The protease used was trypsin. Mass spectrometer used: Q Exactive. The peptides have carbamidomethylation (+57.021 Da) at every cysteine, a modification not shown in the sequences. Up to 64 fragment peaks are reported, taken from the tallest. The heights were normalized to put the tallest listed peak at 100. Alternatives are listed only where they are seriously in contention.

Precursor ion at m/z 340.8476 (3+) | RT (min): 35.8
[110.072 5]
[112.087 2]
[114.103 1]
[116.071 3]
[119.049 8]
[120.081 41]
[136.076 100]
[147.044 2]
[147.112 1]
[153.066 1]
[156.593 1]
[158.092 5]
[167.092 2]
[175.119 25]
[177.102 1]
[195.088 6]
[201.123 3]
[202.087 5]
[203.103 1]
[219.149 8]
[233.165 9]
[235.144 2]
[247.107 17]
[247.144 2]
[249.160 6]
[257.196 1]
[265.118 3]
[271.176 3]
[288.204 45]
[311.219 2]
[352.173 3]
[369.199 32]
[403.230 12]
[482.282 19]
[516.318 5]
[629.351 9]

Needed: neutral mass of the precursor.
Evaluating 3 × (m/z − 1.00728) gives 1019.521 Da.

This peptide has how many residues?
Number of residues: 8.

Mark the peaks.
ion	m/z
y1 +R	175.12
y2²⁺ +H	156.59
y3 +G	369.20
y4 +I	482.28
y5 +F	629.35
y1-NH3	158.09
y3-NH3	352.17
a2	265.12
int(GH-CO)	167.09
int(GH)	195.09
int(VF-CO)	219.15
int(VF)	247.14
Imm-H	110.07
Imm-R-NH3	112.09
Imm-F	120.08
Imm-Y	136.08

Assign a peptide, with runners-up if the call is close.
EYVFIGHR
Confidence: firm, 99%

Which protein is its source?
FG-GAP repeat protein (FUT82_11210, A0A0B7GQC8, Treponema phagedenis), residues 285 to 292.

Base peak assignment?
The m/z 136.076 peak is Imm-Y, meaning the immonium ion of tyrosine.

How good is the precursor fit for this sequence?
Theoretical m/z = 340.8469, thus error = +2.1 ppm.